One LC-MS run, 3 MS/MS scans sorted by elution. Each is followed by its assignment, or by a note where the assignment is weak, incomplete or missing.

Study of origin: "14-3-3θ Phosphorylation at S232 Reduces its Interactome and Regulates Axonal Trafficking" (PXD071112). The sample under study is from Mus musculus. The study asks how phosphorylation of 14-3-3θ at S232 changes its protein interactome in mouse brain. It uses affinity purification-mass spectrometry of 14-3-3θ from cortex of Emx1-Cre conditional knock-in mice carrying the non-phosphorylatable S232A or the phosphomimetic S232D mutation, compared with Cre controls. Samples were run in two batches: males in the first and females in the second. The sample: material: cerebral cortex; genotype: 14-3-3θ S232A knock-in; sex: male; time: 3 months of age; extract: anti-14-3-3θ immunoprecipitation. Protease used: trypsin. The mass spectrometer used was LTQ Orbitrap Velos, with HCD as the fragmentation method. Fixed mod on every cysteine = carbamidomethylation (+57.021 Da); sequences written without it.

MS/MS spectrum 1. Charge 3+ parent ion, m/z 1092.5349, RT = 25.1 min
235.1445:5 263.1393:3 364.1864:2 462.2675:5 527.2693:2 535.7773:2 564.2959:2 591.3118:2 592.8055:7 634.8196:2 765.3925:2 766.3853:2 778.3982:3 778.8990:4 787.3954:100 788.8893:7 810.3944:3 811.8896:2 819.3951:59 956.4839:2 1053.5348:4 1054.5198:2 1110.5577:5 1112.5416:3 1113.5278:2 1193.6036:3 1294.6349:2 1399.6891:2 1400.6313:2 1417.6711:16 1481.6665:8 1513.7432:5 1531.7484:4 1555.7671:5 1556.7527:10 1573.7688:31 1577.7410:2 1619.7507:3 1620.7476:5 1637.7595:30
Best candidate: unidentified

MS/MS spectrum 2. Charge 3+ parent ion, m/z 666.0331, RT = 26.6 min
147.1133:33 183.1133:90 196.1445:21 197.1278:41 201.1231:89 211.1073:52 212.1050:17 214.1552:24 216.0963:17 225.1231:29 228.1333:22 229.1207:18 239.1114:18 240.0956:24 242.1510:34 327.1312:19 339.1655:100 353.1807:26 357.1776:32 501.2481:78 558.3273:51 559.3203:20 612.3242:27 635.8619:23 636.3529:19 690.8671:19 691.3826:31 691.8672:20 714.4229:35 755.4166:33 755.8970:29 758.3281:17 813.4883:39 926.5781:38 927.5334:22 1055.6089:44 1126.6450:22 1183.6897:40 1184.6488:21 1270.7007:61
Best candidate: EVQLQQSGAELVRPGASVK (confidence 0.99)
Calculated monoisotopic mass: 1995.0749 Da; Cleavages seen: 11 of 18; Peptide ends: one end was not made by the enzyme
Assignments:
m/z 147.11: y1+
m/z 201.12: a2+
m/z 211.11: b2-H2O+
m/z 214.16: int QL-CO
m/z 216.10: int QS
m/z 228.13: int VQ
m/z 229.12: b2+
m/z 242.15: int QL
m/z 339.17: b3-H2O+
m/z 357.18: b3+
m/z 558.33: y6+
m/z 635.86: y13++
m/z 691.38: y14-NH3++
m/z 714.42: y7+
m/z 755.42: y15-NH3++
m/z 813.49: y8+
m/z 926.58: y9+
m/z 1055.61: y10+
m/z 1126.65: y11+
m/z 1183.69: y12+
m/z 1270.70: y13+

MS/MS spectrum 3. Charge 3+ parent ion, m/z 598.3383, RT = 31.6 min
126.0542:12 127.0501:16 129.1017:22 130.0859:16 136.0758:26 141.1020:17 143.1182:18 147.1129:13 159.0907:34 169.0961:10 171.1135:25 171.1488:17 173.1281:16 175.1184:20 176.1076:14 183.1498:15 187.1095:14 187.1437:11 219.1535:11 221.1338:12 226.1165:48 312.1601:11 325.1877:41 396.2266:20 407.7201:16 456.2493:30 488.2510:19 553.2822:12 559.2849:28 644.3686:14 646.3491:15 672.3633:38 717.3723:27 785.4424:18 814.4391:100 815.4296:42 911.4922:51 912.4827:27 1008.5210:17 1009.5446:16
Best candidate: APQVYILPPPAE(+14.02)QLSR (confidence 0.85)
Calculated monoisotopic mass: 1791.9883 Da; Cleavages seen: 8 of 15
Assignments:
m/z 136.08: immonium Y
m/z 141.10: a2+
m/z 169.10: b2+
m/z 175.12: y1+
m/z 226.12: int PQ
m/z 325.19: int PQV
m/z 396.23: b4+
m/z 407.72: y7++
m/z 456.25: y8++
m/z 488.25: int PQVY
m/z 559.28: b5+
m/z 646.35: y5+
m/z 672.36: b6+
m/z 814.44: y7+
m/z 911.49: y8+